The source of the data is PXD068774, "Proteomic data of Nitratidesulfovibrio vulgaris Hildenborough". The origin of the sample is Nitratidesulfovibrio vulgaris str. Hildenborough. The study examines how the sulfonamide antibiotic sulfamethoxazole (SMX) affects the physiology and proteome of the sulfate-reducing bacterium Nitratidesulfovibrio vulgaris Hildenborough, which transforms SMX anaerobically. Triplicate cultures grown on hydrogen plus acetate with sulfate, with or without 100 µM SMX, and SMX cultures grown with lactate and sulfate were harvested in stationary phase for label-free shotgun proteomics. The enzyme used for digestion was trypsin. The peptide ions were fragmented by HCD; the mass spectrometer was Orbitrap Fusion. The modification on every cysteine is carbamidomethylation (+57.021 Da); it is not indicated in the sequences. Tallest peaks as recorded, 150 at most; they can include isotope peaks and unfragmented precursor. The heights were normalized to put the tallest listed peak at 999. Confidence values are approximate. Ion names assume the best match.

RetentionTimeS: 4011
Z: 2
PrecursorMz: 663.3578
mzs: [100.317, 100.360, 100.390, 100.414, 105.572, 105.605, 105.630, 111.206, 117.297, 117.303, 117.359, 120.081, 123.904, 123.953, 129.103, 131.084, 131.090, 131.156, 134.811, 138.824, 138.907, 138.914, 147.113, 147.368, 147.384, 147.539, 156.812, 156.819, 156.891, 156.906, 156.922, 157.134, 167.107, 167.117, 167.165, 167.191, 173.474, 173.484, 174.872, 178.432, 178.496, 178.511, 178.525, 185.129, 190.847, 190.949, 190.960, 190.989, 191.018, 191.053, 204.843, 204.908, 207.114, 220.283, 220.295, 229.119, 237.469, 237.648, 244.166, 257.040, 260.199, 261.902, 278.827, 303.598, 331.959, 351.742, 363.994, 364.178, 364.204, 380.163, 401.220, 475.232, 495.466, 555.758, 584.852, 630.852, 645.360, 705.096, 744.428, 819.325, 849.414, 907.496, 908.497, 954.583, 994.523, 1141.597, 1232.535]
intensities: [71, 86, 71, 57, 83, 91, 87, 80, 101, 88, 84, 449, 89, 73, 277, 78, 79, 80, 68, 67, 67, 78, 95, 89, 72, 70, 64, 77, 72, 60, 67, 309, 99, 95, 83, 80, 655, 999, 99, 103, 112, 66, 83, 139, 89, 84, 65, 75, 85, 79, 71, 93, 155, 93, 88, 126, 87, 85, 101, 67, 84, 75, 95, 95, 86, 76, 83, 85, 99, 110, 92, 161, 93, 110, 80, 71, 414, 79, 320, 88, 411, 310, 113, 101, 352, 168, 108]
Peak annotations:
* 147.113 = y1
* 645.360 = y6
* 744.428 = y7
* 907.496 = y8
* 994.523 = y9
* 1141.597 = y10
* 185.129 = b2
* 129.103 = y1-18
* 364.204 = y7-17^2
* 167.117 = b2-18
* 401.220 = b4-18
* 849.414 = b8-18
* 157.134 = a2
* 120.081 = immonium F
* 908.497 = y8 13C
Peptide candidates: {"LAFSYVGEAIQK": 0.98}
Monoisotopic mass: 1324.7027 Da
Explained intensity: 32%
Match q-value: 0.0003
Source protein: Enoyl-[acyl-carrier-protein] reductase [NADH] (fabI, Q72DY5)
Residues: 34-45
Organism: Nitratidesulfovibrio vulgaris
Residues the ladder does not order: L1-A2, G7-Q11